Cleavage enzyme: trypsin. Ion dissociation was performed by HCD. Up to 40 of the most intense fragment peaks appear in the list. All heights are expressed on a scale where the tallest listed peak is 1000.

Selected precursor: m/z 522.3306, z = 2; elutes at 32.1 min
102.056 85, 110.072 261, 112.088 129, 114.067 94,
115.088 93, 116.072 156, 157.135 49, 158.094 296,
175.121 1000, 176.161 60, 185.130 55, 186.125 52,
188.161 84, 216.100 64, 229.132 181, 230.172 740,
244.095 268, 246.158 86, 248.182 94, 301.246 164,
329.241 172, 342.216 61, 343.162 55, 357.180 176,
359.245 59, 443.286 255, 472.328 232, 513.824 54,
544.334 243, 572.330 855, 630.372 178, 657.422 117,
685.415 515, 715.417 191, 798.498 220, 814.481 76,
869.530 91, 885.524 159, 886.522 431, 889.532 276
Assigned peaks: 175.12: y1 +R, 246.16: y2 +A, 359.25: y3 +L, 472.33: y4 +L, 715.42: y6 +NE, 329.24: b1 +(tmt)-V, 443.29: b2 +N, 572.33: b3 +E, 685.42: b4 +L, 798.50: b5 +L, 869.53: b6 +A, 158.09: y1-17, 229.13: y2-17, 342.22: y3-17, 301.25: a1, 544.33: a3, 657.42: a4, 157.14: internal LA-28, 185.13: internal LA, 216.10: internal NE-28, 244.10: internal NE, 357.18: internal NEL, 102.06: Imm-E, 112.09: Imm-R-17, 230.17: cleaved tag
Putative IDs:
1. (tmt)-VNELLAR (secure, 99%)
PTMs: a TMT 6/10/11-plex tag on the N-terminus
Elemental formula: C43[13C]4H83N12[15N]O13
Theoretical neutral mass: 1042.6338 Da
Mass error: +12.3 ppm
Share of listed intensity explained: 75%
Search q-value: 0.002
Stretches of unproven order: none